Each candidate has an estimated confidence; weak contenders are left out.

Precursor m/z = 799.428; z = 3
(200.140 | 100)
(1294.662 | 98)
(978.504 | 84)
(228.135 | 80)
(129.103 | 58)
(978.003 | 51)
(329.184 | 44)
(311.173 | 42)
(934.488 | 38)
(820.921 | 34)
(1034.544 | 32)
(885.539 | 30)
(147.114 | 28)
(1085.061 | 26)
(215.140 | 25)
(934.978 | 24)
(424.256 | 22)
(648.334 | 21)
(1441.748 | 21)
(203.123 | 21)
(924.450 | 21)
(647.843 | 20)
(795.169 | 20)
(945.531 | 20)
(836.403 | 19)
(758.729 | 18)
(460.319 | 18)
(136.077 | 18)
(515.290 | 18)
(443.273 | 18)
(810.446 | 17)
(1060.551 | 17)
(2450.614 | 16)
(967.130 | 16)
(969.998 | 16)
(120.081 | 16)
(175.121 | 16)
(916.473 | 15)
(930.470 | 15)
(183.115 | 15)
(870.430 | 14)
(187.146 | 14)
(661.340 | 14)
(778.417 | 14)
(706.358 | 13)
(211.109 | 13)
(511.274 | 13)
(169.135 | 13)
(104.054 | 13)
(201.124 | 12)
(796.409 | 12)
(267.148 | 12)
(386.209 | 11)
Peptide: NLTLSGGIAQFPHDGEDALSLLK (0.99)
Explained intensity: 68% | Bond coverage: 12 of 22 | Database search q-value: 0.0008 | Source protein: Diguanylate cyclase (GGDEF) domain-containing protein (SAMN02745219_01212, A0A1M6EIT5) | Neutral mass: 2395.262 Da | Order not fixed by the main ion series: N1-L2, G6-I8, A9-Q10, P12-H13, G15-L19
Matched peaks:
m/z 120.081: imm F
m/z 129.103: y(1)-H2O+
m/z 147.114: y(1)+
m/z 183.115: LS-H2O internal
m/z 187.146: y(3)++
m/z 200.140: a(2)+
m/z 201.124: LS internal
m/z 211.109: b(2)-NH3+
m/z 215.140: LT internal
m/z 228.135: b(2)+
m/z 311.173: b(3)-H2O+
m/z 329.184: b(3)+
m/z 424.256: b(4)-H2O+
m/z 460.319: y(4)+
m/z 647.843: y(12)++
m/z 810.446: b(9)-NH3+
m/z 820.921: y(15)++
m/z 934.488: y(18)++
m/z 945.531: y(9)+
m/z 978.003: y(19)++
m/z 978.504: y(19)++ M+1
m/z 1034.544: y(20)++
m/z 1060.551: y(10)+
m/z 1085.061: y(21)++
m/z 1294.662: y(12)+
m/z 1441.748: y(13)+

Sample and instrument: The sample was sourced from Desulfofundulus sp. TPOSR. Experimental condition: strain: TPOSR (DSM 110707); genome: GCF_011393055.1; material: cells; treatment: lactate (20 mM) as electron donor; time: mid-exponential phase. Protease: trypsin. Acquisition: HCD on Orbitrap Exploris 480.